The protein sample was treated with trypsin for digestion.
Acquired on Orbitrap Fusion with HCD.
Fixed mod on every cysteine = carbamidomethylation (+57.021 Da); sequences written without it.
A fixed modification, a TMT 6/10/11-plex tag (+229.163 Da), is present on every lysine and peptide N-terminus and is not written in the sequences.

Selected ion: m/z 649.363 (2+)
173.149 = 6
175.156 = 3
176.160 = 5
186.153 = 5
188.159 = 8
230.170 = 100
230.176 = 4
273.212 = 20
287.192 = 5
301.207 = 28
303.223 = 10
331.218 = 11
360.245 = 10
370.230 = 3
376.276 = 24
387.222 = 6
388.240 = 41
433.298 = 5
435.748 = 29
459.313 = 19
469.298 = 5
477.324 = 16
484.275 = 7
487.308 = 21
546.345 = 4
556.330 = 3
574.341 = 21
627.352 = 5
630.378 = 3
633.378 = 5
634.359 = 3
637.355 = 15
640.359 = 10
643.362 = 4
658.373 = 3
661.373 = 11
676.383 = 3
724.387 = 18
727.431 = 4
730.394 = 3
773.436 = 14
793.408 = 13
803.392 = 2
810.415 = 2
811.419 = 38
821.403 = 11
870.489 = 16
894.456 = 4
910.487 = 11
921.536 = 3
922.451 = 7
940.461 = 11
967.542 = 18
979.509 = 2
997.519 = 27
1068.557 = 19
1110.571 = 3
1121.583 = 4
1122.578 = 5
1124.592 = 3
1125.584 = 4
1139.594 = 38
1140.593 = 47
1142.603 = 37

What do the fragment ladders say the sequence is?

Since the precursor at m/z 649.363 has charge 2+, its neutral mass is 1296.711 Da.

y ions, from the C-terminus, starting at water plus a proton (19.018):
y1 376.276: +357.258 = K(+229.16)
y2 477.324: +101.048 = T
y3 637.355: +160.031 = C(+57.02)
y4 724.387: +87.032 = S
y5 811.419: +87.032 = S
y6 910.487: +99.068 = V
y7 997.519: +87.032 = S
Subtract the last y ion from the whole peptide (MH+): 300.20 = A with the terminal +229.16

b ladder, read from the N-terminal end, beginning with a proton (1.007):
b1 301.207: +300.200 = A with the terminal +229.16
b2 388.240: +87.033 = S
b3 487.308: +99.068 = V
b4 574.341: +87.033 = S
b5 661.373: +87.032 = S
b6 821.403: +160.030 = C(+57.02)
b7 922.451: +101.048 = T
Last b -> MH+ - H2O (whole peptide): 357.26 = K(+229.16)

The peptide assignment is ASVSSCTK, for which the calculated mass is 1296.711 Da.

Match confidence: near certain
Ion assignments: tag ion at 230.170; b2 at 388.240; y5 at 811.419; b1 at 301.207; y7 at 997.519; y1 at 376.276; b3 at 487.308; b4 at 574.341; a1 at 273.212; a3 at 459.313; y4 at 724.387; y2 at 477.324; y3 at 637.355; y5-H2O at 793.408; b6 at 821.403; y6 at 910.487; b5 at 661.373; a2 at 360.245; p-H2O++ at 640.359; b7 at 922.451; a5 at 633.378; b3-H2O at 469.298; a7 at 894.456; a4 at 546.345; b5-H2O at 643.362; b2-H2O at 370.230; b4-H2O at 556.330; b6-H2O at 803.392; y7-H2O at 979.509